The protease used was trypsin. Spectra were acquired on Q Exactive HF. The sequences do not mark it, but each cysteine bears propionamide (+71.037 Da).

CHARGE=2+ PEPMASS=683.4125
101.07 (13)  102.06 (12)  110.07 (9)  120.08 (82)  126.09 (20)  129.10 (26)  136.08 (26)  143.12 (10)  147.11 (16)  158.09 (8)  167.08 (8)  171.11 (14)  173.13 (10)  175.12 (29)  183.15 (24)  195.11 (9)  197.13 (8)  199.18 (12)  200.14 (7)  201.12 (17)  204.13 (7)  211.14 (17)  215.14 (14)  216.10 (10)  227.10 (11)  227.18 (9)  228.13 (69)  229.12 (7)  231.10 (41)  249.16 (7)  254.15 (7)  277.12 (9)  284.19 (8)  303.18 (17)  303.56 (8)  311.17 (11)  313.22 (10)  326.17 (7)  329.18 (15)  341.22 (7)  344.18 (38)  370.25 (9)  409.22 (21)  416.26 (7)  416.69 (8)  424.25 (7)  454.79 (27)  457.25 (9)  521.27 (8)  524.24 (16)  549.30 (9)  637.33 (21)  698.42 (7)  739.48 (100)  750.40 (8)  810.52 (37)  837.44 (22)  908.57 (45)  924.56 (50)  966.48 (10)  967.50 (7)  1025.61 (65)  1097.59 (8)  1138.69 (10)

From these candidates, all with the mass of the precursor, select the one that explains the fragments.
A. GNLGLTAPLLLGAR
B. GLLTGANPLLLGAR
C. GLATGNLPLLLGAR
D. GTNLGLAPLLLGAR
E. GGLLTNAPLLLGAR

E
Matches (b and y ions) = 6 for A, 8 for B, 6 for C, 6 for D and 11 for E.

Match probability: 99%
Peaks accounted for:
175.12 → y1
303.18 → y3
416.26 → y4
739.48 → y7
370.25 → y7 2+
810.52 → y8
924.56 → y9
1025.61 → y10
1138.69 → y11
228.13 → b3
341.22 → b4
158.09 → y1-NH3
424.25 → b5-H2O
200.14 → a3
313.22 → a4
284.19 → int(GLL)
311.17 → int(LTN-H2O)
329.18 → int(LTN)